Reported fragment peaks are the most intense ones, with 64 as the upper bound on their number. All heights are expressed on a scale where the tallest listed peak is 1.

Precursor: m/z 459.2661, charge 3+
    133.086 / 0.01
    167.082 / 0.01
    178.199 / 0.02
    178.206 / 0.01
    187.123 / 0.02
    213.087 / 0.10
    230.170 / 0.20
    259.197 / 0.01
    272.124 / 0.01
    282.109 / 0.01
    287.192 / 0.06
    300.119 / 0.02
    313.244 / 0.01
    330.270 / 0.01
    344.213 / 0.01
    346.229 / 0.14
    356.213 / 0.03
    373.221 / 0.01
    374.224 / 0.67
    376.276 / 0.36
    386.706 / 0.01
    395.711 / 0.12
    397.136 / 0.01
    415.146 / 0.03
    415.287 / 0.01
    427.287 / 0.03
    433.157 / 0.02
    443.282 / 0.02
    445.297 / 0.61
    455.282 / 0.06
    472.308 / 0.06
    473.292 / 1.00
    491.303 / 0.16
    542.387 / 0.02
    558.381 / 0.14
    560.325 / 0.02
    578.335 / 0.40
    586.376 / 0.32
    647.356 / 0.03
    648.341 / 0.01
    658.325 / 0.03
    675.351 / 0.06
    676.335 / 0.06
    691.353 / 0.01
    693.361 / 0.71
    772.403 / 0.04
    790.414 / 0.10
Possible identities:
  [TMT6plex]-GSVLPN[Deamidated]SDK[TMT6plex] (99%)
Modifications: a TMT 6/10/11-plex tag on the N-terminus, deamidation on N6 and a TMT 6/10/11-plex tag on K9; Elemental formula: C54[13C]8H104N12[15N]2O20; Calculated monoisotopic mass: 1374.7760 Da; Share of listed intensity explained: 94%; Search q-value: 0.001; Protein: Sterol carrier protein 2 (Scp2, P32020); Protein positions: 483-491; Neutral mass: 1374.776 Da; Residues the ladder does not order: none
Peak labels:
| m/z | ion |
|---|---|
| 213.087 | internal-PN[Deamidated] |
| 230.170 | intact tag |
| 259.197 | a1 |
| 282.109 | internal-PN[Deamidated]S-H2O |
| 287.192 | b1 |
| 300.119 | internal-PN[Deamidated]S |
| 346.229 | a2 |
| 356.213 | b2-H2O |
| 374.224 | b2 |
| 376.276 | y1 |
| 386.706 | y5-H2O^2+ |
| 395.711 | y5^2+ |
| 415.146 | internal-PN[Deamidated]SD |
| 445.297 | a3 |
| 455.282 | b3-H2O |
| 473.292 | b3 |
| 491.303 | y2 |
| 558.381 | a4 |
| 560.325 | y3-H2O |
| 578.335 | y3 |
| 586.376 | b4 |
| 675.351 | y4-H2O |
| 676.335 | y4-NH3 |
| 693.361 | y4 |
| 772.403 | y5-H2O |
| 790.414 | y5 |

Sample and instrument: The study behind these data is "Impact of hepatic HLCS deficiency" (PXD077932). Sample origin: Mus musculus. The protease used was trypsin. The spectra come from Orbitrap Fusion Lumos, and fragmentation was by HCD.